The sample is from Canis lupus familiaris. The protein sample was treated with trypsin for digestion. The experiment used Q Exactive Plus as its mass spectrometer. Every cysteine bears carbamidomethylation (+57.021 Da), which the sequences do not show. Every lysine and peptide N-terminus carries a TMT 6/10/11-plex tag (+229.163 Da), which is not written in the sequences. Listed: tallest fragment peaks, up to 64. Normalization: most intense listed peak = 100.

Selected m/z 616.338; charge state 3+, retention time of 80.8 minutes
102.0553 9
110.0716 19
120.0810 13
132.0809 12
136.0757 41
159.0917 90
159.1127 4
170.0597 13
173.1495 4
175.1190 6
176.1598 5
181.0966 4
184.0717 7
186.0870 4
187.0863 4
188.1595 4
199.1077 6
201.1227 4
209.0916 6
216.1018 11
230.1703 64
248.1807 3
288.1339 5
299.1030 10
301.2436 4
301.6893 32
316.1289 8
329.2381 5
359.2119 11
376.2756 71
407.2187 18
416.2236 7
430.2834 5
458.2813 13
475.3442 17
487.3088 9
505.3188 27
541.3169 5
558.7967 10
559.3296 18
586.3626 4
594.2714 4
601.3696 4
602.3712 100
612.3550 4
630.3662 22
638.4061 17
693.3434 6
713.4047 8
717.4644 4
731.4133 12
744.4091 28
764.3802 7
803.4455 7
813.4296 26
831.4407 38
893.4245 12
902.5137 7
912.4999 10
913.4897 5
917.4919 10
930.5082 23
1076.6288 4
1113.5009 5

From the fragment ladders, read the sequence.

For the precursor at m/z 616.338 in charge state 3+, the neutral mass is 1845.992 Da.

y series read C-terminus first; origin at water plus a proton (19.018):
y1 376.2756: +357.2578 = K(+229.16)
y2 505.3188: +129.0432 = E
y3 602.3712: +97.0524 = P
y4 731.4133: +129.0421 = E
y5 917.4919: +186.0786 = W
MH+ minus the last y ion: 929.51 = residues not identified by this step

From a start of one proton (1.007), the b ions read from the N-terminal end:
b1 359.2119: +358.2046 = E with the terminal +229.16
b2 458.2813: +99.0694 = V
b3 559.3296: +101.0483 = T
b4 630.3662: +71.0366 = A
b5 744.4091: +114.0429 = N
b6 831.4407: +87.0316 = S
b7 930.5082: +99.0675 = V

The matched peptide reads EVTANSVWEPEK and has a calculated mass of 1845.988 Da.

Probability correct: 0.99
What each peak is: immonium E = 102.0553, immonium W = 159.0917, int. AN = 186.0870, int. VT = 201.1227, cleaved tag = 230.1703, int. WE-CO = 288.1339, y3++ = 301.6893, int. WE = 316.1289, b1 = 359.2119, y1 = 376.2756, a2 = 430.2834, b2 = 458.2813, y2-H2O = 487.3088, y2 = 505.3188, b3-H2O = 541.3169, b3 = 559.3296, y3 = 602.3712, b4-H2O = 612.3550, b4 = 630.3662, y4-H2O = 713.4047, y4 = 731.4133, b5 = 744.4091, a6 = 803.4455, b6-H2O = 813.4296, b6 = 831.4407, a7 = 902.5137, b7-H2O = 912.4999, b7-NH3 = 913.4897, y5 = 917.4919, b7 = 930.5082